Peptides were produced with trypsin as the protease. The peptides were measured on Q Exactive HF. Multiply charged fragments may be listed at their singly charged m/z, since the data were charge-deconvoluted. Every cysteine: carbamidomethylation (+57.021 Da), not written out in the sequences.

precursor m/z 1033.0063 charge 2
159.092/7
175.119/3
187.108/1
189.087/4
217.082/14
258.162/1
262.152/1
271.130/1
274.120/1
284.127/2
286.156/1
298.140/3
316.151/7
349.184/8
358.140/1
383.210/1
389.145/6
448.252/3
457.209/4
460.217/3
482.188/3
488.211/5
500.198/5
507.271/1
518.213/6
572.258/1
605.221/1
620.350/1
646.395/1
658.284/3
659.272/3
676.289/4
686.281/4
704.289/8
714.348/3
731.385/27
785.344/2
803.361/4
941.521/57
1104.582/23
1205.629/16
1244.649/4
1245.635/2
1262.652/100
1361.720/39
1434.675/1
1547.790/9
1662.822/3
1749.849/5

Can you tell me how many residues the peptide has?
The peptide has 18 residues.

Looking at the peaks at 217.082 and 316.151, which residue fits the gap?
Difference 99.069, in line with valine (V) (residue mass 99.068).

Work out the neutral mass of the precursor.
2063.998 Da, which is the difference m/z − 1.00728 multiplied by 2.

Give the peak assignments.
175.12  y_1
262.15  y_2
349.18  y_3
448.25  y_4
731.39  y_6
941.52  y_8
1104.58  y_9
1205.63  y_10
1262.65  y_11
1361.72  y_12
1547.79  y_13
1662.82  y_14
1749.85  y_15
217.08  b_2
316.15  b_3
518.21  b_5
704.29  b_6
803.36  b_7
1244.65  y_11-H2O
1245.64  y_11-NH3
298.14  b_3-H2O
500.20  b_5-H2O
686.28  b_6-H2O
785.34  b_7-H2O
189.09  a_2
187.11  int. VS
258.16  int. WV-CO
286.16  int. WV
383.21  int. PWV
389.15  int. SDW
460.22  int. WVSS
488.21  int. VSDW
159.09  imm W

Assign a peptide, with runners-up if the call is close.
- SEVSDWVGTYPLPWVSSR (prob. 99%)

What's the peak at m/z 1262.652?
Identity of m/z 1262.652: y_11 - the last 11 residues (GTYPLPWVSSR), charge 1+.

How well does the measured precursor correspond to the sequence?
m/z calculated: 1033.0049. Resulting error: +1.4 ppm.